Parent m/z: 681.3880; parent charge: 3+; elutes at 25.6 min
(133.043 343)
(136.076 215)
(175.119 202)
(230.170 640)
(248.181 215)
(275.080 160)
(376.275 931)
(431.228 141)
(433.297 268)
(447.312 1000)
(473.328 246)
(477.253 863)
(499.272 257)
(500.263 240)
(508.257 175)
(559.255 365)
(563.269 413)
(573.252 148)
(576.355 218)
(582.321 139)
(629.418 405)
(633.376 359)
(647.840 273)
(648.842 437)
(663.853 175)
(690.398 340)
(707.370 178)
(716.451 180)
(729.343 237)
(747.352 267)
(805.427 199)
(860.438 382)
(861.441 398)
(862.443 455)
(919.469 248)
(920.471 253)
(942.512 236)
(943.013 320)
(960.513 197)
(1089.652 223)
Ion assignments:
- 136.076: imm. Y
- 230.170: tag ion
- 376.275: y1
- 433.297: y2
- 477.253: b6^2+
- 582.321: b8^2+
- 629.418: y4
- 663.853: b9^2+
- 707.370: b10^2+
- 716.451: y5
- 805.427: b12^2+
- 1089.652: y8
Best match: (tmt)-LSHDRDPIYSPVGK(tmt) (85%)
Formula: C86[13C]8H150N22[15N]2O26 | Theoretical neutral mass: 2041.1362 Da | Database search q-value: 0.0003 | From protein: (Fe-S)-binding protein (DQK91_09065, A0A6P1ZGE9) | Organism: Oceanidesulfovibrio marinus | Observed mass: 2041.142 Da | Termini: one end was not made by the enzyme | Order not shown by the fragments: L1-D6, P7-I8, P11-V12

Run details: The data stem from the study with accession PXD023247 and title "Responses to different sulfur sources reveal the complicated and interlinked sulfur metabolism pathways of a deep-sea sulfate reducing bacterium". The sample material stems from Oceanidesulfovibrio marinus. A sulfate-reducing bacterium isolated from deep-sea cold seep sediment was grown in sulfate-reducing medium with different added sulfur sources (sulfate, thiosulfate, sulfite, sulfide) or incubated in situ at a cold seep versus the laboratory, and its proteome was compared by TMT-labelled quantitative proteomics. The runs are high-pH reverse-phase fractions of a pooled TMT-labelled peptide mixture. Sample details: run type: fraction series; strain: CS1; material: cells. The peptides result from digestion with trypsin. Mass spectrometer: Q Exactive Plus. Fragmentation method: HCD.